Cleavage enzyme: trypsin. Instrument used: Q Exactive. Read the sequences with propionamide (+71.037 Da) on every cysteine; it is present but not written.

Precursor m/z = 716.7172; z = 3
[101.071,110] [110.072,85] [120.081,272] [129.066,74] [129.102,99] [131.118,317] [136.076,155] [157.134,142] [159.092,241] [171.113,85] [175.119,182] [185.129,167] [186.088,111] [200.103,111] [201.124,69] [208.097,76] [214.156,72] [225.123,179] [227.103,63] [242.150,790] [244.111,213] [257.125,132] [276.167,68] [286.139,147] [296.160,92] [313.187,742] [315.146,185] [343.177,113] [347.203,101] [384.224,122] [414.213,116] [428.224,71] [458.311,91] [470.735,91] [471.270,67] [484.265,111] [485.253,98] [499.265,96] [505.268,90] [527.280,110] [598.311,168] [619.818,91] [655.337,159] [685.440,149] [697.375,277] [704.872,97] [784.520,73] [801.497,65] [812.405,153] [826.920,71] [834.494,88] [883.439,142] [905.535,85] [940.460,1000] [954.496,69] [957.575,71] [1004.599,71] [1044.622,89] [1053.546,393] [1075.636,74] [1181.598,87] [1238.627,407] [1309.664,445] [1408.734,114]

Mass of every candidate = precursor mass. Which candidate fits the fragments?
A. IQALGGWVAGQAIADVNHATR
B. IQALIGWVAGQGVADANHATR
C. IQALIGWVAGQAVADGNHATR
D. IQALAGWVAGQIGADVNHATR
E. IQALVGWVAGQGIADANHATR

The answer is D, IQALAGWVAGQIGADVNHATR.

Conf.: very high, 99%
Assignments: y9 = 940.460; b2 = 242.150; b3 = 313.187; y13 = 1309.664; y12 = 1238.627; y10 = 1053.546; y6 = 697.375; Imm-W = 159.092; internal AGW = 315.146; y1 = 175.119; b2-NH3 = 225.123; y5 = 598.311; internal AL = 185.129; y13++ = 655.337; y7 = 812.405; internal ADV = 286.139; y8 = 883.439; internal AL-CO = 157.134; internal AGQ = 257.125; internal QALA = 384.224; internal AGWV = 414.213; y14 = 1408.734; internal GWV = 343.177; internal QA = 200.103; y4 = 484.265; internal GQ = 186.088; Imm-Q = 101.071; y10++ = 527.280; y3 = 347.203; y14++ = 704.872; b3-NH3 = 296.160; y9++ = 470.735; y12++ = 619.818; y11 = 1181.598; internal VA = 171.113; Imm-H = 110.072; internal AG = 129.066; a2 = 214.156; y2 = 276.167